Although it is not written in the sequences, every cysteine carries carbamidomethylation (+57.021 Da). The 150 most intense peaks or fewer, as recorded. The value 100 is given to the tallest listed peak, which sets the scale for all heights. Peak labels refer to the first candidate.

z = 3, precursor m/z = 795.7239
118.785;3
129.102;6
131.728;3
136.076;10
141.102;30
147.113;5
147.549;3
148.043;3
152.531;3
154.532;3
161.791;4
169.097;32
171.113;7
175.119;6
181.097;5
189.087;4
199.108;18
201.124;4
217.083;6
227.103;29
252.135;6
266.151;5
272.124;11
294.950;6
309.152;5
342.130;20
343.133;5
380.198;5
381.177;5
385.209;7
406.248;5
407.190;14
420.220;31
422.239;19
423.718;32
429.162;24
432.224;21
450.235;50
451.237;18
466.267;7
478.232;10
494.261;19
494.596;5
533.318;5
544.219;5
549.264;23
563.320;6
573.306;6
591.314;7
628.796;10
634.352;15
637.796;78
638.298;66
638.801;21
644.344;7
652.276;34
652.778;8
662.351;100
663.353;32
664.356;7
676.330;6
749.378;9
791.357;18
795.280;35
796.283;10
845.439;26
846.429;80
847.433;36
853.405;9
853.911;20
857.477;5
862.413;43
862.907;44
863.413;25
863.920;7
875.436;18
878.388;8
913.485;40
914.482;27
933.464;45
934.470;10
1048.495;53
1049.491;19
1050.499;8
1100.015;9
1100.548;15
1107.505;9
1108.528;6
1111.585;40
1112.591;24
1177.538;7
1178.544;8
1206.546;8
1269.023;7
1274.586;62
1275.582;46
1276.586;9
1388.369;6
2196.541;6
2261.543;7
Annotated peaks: y1 175.119; y4 420.220; y7 749.378; y8 846.429; y8++ 423.718; y9 933.464; y10 1048.495; y11 1177.538; y12 1274.586; y12++ 637.796; y17++ 862.413; b2 169.097; b3 266.151; b5 478.232; b6 549.264; b7 662.351; b10 913.485; b12 1111.585; y12-H2O++ 628.796; y17-H2O++ 853.405; b7-H2O 644.344; a2 141.102; a5 450.235; a7 634.352; internal PT-CO 171.113; internal PT-H2O 181.097; internal PT 199.108; internal SL 201.124; internal PE 227.103; internal PPG 252.135; internal SPS 272.124; internal PED 342.130; internal PPDA 381.177; internal SPSL 385.209; internal PPPD 407.190; internal PEDS 429.162; internal PPDAL 494.261; internal PPPDAL 591.314; internal PED iso1 343.133; a5 iso1 451.237; y12++ iso1 638.298; y12++ iso2 638.801; b7 iso1 663.353; b7 iso2 664.356; y8 iso1 847.433; y17++ iso1 862.907; y17++ iso2 863.413; y17++ iso3 863.920; b10 iso1 914.482; y9 iso1 934.470; y10 iso1 1049.491; y10 iso2 1050.499; b12 iso1 1112.591; y11 iso1 1178.544; y12 iso1 1275.582; y12 iso2 1276.586
Plausible peptides:
1. APPPDALPPGPTPEDSPSLETGSR (confidence 98%)
Modified residues: none
Chemical formula: C103H161N27O38
Monoisotopic mass: 2384.1496 Da
Precursor error: +0.1 ppm
Matched intensity: 78%
Protein: Golgi reassembly-stacking protein 1 (GORASP1, Q9BQQ3)
Position in protein: 226-249
Taxon: Homo sapiens

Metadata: Source organism: Homo sapiens. Fragmentation was carried out by HCD.